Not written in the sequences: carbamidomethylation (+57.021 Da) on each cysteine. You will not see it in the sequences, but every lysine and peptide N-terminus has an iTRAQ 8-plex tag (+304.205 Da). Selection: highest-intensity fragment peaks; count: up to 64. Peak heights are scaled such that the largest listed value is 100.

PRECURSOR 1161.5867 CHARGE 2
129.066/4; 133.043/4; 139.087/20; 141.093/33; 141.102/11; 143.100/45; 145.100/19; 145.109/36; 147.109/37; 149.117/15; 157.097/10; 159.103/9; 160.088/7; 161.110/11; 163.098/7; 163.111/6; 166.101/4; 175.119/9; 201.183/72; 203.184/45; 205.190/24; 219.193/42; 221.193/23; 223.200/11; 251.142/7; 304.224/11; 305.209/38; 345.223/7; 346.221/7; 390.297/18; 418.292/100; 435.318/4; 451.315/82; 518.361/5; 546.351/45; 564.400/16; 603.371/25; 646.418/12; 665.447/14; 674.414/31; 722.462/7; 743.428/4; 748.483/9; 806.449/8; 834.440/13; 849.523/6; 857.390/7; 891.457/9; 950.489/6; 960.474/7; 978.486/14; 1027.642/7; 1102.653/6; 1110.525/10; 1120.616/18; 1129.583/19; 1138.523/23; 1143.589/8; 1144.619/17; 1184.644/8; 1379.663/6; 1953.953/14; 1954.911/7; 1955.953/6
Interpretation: LQGACGSCPSSTM(+15.99)TLK
Certainty: very strong, 99%
Chemical formula: C81[13C]14H164N26[15N]2O32S3; Theoretical neutral mass: 2321.1639 Da; Backbone bonds with an ion: 11 of 15; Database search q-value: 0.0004; Protein: NifU-like protein (MAE_15560, B0JV44); Species: Microcystis aeruginosa; Neutral mass: 2321.159 Da; Residues whose order the peaks leave open: P9-M13
Fragment ions: {"y1": 451.315, "y2": 564.400, "y3": 665.447, "y8": 1184.644, "b1": 418.292, "b2": 546.351, "b3": 603.371, "b4": 674.414, "b5": 834.440, "b6": 891.457, "b7": 978.486, "b8": 1138.523, "y4-CH4SO": 748.483, "y5-CH4SO": 849.523, "b7-H2O": 960.474, "a1": 390.297, "a2": 518.361, "a4": 646.418, "a5": 806.449, "a8": 1110.525, "prec-CH4SO^2+": 1129.583, "immonium C(cam)": 133.043, "whole tag": 305.209}

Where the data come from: The sample was prepared from Microcystis aeruginosa. The peptides result from digestion with trypsin. Spectra were acquired by HCD fragmentation; the instrument was Q Exactive HF.